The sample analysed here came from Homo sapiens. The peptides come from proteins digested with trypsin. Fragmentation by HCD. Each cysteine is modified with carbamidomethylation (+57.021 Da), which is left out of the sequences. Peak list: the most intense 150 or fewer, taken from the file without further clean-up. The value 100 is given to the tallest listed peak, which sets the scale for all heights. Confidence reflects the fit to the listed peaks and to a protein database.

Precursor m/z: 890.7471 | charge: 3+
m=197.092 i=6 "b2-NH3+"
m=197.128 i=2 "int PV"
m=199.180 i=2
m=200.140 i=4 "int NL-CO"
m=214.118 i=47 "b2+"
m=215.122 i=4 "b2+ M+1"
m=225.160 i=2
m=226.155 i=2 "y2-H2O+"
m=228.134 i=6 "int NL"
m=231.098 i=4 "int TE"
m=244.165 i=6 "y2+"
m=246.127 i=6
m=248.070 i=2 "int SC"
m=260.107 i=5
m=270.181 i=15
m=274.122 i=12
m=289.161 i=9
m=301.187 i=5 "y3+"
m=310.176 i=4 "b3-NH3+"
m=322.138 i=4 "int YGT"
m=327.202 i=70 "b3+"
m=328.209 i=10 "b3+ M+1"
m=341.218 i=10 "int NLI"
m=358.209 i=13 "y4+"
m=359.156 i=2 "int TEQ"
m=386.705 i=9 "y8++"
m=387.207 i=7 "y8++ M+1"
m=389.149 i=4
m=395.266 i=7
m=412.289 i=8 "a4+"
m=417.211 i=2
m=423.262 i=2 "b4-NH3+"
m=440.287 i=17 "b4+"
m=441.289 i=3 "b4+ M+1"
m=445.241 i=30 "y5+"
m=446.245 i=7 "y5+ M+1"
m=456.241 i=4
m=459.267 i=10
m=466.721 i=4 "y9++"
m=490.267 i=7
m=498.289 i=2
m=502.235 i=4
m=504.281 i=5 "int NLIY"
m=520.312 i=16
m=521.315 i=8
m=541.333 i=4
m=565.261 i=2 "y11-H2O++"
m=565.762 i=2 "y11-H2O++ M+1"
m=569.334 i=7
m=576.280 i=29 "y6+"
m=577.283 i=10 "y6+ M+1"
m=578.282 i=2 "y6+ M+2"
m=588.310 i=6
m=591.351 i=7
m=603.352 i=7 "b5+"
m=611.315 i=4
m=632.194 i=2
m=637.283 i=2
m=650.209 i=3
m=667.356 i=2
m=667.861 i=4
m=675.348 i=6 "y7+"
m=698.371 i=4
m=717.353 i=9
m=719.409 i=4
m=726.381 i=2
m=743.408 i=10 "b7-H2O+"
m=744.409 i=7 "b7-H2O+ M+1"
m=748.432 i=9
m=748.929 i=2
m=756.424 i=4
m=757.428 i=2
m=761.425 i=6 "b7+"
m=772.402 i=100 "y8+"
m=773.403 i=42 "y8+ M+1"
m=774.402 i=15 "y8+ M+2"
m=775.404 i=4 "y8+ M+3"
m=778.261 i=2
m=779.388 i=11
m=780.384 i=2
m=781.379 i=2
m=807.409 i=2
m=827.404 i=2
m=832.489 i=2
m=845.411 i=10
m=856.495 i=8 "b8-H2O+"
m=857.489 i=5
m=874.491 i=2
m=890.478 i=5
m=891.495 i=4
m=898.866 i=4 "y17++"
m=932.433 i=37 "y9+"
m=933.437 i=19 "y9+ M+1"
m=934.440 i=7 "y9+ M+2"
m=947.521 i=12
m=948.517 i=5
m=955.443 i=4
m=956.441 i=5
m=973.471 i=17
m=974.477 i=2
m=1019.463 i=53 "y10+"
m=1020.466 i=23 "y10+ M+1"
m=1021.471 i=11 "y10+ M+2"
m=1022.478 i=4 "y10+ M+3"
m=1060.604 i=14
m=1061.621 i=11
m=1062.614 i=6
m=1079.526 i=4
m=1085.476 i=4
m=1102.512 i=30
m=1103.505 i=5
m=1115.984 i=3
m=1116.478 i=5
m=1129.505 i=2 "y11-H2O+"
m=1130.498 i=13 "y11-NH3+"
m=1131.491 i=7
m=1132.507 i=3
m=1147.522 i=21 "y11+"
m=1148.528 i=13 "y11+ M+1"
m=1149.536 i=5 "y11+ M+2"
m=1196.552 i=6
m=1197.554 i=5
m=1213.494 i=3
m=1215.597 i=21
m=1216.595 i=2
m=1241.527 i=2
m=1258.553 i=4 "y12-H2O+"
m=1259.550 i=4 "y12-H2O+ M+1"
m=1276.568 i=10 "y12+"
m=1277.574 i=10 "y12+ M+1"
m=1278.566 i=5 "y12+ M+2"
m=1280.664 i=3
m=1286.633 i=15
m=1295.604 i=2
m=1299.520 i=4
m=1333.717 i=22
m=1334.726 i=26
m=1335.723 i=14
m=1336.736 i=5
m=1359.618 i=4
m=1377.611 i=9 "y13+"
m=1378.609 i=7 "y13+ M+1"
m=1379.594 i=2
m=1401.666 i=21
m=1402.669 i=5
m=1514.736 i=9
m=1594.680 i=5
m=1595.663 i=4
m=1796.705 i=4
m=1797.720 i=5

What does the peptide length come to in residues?
Residues: 25.

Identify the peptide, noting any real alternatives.
VNLIYGTISDGCTEQSCPVMSGGPK [99%]

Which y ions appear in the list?
y2, y3, y4, y5, y6, y7, y8, y9, y10, y11, y12, y13 and y17.